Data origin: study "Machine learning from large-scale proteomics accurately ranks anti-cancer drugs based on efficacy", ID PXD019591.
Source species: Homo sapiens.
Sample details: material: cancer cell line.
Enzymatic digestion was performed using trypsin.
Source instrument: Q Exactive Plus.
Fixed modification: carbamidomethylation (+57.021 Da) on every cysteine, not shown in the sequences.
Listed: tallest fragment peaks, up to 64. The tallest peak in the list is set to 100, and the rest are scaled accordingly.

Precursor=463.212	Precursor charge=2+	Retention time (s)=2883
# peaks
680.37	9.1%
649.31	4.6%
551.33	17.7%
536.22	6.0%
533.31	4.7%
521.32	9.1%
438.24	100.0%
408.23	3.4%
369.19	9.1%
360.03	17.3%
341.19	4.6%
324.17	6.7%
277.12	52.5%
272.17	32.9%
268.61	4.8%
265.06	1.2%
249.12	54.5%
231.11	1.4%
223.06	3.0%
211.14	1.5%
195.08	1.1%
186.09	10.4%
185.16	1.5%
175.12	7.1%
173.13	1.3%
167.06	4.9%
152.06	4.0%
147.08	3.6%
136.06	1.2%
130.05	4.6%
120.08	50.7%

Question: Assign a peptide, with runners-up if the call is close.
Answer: EFLS(ph)PPR
Confidence: 90%
Not ruled out: none in contention

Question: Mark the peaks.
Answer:
120.08 → immonium F
175.12 → y1
249.12 → a2
265.06 → internal S(ph)P
268.61 → y4 2+
272.17 → y2
277.12 → b2
438.24 → y4-H3PO4
536.22 → y4
551.33 → y5-H3PO4
649.31 → y5

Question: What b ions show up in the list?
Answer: b2.

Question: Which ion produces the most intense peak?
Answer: The signal at m/z 438.24 is annotated y4-H3PO4: the last 4 residues (SPPR), charge 1+ after loss of phosphoric acid.

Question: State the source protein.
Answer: Lamina-associated polypeptide 2, isoform alpha (TMPO, P42166), residues 421 to 427.

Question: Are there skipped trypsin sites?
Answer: It has none.